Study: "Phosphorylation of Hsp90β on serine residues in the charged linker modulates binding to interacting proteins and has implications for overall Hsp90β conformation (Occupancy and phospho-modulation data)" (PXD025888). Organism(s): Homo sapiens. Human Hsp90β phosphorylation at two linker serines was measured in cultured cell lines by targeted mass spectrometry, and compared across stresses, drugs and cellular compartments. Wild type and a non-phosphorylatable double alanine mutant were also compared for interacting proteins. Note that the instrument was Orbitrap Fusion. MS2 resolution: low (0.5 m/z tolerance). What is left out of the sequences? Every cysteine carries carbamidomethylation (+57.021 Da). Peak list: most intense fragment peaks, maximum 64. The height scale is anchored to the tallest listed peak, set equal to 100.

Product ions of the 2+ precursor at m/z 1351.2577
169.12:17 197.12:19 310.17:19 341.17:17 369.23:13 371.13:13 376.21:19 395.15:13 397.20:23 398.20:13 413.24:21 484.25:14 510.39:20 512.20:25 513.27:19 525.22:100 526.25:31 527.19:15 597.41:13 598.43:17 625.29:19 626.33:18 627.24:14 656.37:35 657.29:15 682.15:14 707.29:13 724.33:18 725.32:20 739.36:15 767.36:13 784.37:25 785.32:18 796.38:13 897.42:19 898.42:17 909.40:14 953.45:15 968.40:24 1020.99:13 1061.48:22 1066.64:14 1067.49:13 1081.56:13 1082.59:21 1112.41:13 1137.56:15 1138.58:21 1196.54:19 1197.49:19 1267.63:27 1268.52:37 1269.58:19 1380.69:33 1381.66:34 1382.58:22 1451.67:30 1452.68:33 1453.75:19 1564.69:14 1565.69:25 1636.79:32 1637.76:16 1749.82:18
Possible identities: {"DLSPVIVTQLALAIADLALQMPSWK[Label:13C(6)15N(2)]": 0.99}
PTMs: a heavy SILAC label on K25
Share of listed intensity explained: 49%
Annotation:
169.12 17 ?
197.12 19 ?
310.17 19 ?
341.17 17 y2
369.23 13 ?
371.13 13 ?
376.21 19 ?
395.15 13 b4-H2O
397.20 23 ?
398.20 13 ?
413.24 21 b4
484.25 14 a5
510.39 20 ?
512.20 25 b5
513.27 19 ?
525.22 100 y4
526.25 31 y4 13C
527.19 15 ?
597.41 13 a6
598.43 17 ?
625.29 19 b6
626.33 18 ?
627.24 14 ?
656.37 35 y5
657.29 15 y5 13C
682.15 14 ?
707.29 13 ?
724.33 18 b7
725.32 20 ?
739.36 15 ?
767.36 13 y6-NH3
784.37 25 y6
785.32 18 ?
796.38 13 ?
897.42 19 y7
898.42 17 ?
909.40 14 ?
953.45 15 b9
968.40 24 y8
1020.99 13 ?
1061.48 22 ?
1066.64 14 b10
1067.49 13 ?
1081.56 13 y9
1082.59 21 ?
1112.41 13 ?
1137.56 15 b11
1138.58 21 ?
1196.54 19 y10
1197.49 19 ?
1267.63 27 y11
1268.52 37 ?
1269.58 19 ?
1380.69 33 y12
1381.66 34 y12 13C
1382.58 22 ?
1451.67 30 y13
1452.68 33 y13 13C
1453.75 19 ?
1564.69 14 y14
1565.69 25 ?
1636.79 32 ?
1637.76 16 ?
1749.82 18 ?